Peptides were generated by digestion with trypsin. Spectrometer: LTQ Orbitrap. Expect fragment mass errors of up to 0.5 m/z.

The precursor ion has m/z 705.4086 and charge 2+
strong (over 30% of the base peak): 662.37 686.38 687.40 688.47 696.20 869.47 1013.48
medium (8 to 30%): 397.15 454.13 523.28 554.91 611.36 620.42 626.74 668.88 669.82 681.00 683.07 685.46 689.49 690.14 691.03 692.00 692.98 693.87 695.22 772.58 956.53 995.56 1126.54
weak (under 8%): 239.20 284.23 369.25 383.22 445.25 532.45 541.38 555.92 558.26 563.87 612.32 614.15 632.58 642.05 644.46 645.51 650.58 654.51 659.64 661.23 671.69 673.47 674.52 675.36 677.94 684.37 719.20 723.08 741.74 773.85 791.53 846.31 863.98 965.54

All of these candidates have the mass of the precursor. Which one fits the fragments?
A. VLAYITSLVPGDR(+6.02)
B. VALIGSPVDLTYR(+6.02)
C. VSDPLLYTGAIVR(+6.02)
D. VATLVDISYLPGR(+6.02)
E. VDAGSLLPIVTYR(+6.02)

Best fit: B

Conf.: 0.99
Annotation:
* 284.23 = b3
* 369.25 = a4
* 397.15 = b4
* 445.25 = y3
* 523.28 = b6-H2O
* 554.91 = y10-H2O^2
* 558.26 = y4
* 563.87 = y10^2
* 611.36 = y11-H2O^2
* 620.42 = y11^2 or b7-H2O
* 673.47 = y5
* 696.20 = precursor-H2O^2
* 772.58 = y6
* 869.47 = y7
* 956.53 = y8
* 965.54 = b10
* 995.56 = y9-H2O
* 1013.48 = y9
* 1126.54 = y10